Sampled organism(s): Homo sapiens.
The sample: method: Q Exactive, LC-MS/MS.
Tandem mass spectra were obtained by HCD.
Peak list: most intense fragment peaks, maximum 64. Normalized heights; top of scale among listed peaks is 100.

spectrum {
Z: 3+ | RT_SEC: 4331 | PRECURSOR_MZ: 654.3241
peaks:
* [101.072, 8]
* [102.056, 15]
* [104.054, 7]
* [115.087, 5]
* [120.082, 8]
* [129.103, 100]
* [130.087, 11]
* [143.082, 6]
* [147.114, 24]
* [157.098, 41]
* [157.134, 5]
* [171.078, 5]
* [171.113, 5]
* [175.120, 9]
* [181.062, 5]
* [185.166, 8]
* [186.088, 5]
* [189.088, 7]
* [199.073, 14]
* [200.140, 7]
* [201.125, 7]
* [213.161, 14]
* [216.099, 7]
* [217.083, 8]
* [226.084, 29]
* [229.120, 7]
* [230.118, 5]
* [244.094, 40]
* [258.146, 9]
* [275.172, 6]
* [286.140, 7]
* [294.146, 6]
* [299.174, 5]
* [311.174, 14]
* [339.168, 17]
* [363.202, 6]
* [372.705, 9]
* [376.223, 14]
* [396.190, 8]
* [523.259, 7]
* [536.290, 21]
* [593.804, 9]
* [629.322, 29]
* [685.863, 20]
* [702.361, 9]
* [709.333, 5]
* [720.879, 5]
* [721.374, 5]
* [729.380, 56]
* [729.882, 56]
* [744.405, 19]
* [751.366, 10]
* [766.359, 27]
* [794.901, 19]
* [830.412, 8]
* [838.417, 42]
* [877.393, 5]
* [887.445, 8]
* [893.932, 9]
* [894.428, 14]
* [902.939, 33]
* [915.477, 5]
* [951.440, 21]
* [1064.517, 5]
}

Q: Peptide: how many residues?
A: A total of 19 residues.

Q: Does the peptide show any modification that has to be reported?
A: No, nothing to report.

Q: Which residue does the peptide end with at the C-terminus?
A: Arginine (R).

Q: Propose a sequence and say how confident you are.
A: GVESMSLADRGNPGNITSR - 99%

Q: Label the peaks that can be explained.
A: immonium E at 102.06; immonium M at 104.05; a2 at 129.10; b2 at 157.10; int. TS-H2O at 171.08; y1 at 175.12; int. TS at 189.09; int. ES-H2O at 199.07; int. SL at 201.13; int. ES at 217.08; int. VE at 229.12; a3 at 258.15; b3 at 286.14; y3 at 363.20; y7^2 at 372.71; y10^2 at 536.29; y11^2 at 593.80; y12^2 at 629.32; y13^2 at 685.86; y14^2 at 729.38; y14^2 13C at 729.88; y7 at 744.41; y15^2 at 794.90; y16^2 at 838.42; b18^2 at 893.93; y17-NH3^2 at 894.43; y17^2 at 902.94; y9 at 915.48

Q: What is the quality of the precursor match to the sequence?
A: The error is +3.7 ppm, given a calculated m/z of 654.3217.

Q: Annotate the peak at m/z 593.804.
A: The peak at m/z 593.804 is y11^2: the last 11 residues (DRGNPGNITSR), charge 2+.

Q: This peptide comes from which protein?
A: 3-ketoacyl-CoA thiolase, peroxisomal (ACAA1, P09110), residues 149 to 167.

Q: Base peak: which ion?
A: m/z 129.103 = a2; the first 2 residues (GV), charge 1+, minus CO.